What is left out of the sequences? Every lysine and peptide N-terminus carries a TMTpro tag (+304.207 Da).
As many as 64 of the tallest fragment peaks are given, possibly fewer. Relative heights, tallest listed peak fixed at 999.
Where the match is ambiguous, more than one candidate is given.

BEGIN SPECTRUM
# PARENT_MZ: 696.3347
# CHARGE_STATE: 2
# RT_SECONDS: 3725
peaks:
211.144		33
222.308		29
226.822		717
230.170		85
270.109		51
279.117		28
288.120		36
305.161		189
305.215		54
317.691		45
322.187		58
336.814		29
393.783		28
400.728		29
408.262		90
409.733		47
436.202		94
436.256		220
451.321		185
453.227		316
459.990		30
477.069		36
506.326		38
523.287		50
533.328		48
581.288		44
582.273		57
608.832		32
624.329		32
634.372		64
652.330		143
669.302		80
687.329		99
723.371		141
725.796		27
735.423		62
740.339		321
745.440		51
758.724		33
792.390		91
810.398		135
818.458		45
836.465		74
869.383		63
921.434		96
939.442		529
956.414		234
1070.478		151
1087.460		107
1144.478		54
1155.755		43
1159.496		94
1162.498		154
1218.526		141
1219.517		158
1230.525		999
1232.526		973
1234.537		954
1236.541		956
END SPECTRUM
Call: MSEASEMFR
Confidence: 0.99
Other possibilities: none found
Mods: only the fixed ones | Chemical formula: C52[13C]7H95N13[15N]2O19S2 | Theoretical neutral mass: 1390.6546 Da | Matched intensity: 34% | Organism: Bdellovibrio bacteriovorus | Neutral mass: 1390.655 Da | Stretches of unproven order: F8-R9
Fragment assignments: 322.187 = y2, 453.227 = y3, 582.273 = y4, 669.302 = y5, 740.339 = y6, 869.383 = y7, 956.414 = y8, 436.256 = b1, 523.287 = b2, 652.330 = b3, 723.371 = b4, 810.398 = b5, 939.442 = b6, 1070.478 = b7, 305.161 = y2-NH3, 436.202 = y3-NH3, 792.390 = b5-H2O, 921.434 = b6-H2O, 408.262 = a1, 624.329 = a3, 687.329 = precursor-H2O++, 270.109 = internal SEA-H2O, 288.120 = internal SEA, 305.215 = intact tag

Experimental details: The sample analysed here came from Bdellovibrio bacteriovorus HD100. Conditions of this sample: strain: HD100 and K-12 MG1655; material: cell pellet; genotype: wild type; medium: Ca/HEPES buffer. Proteolysis: trypsin. Spectrometer: Orbitrap Fusion Lumos.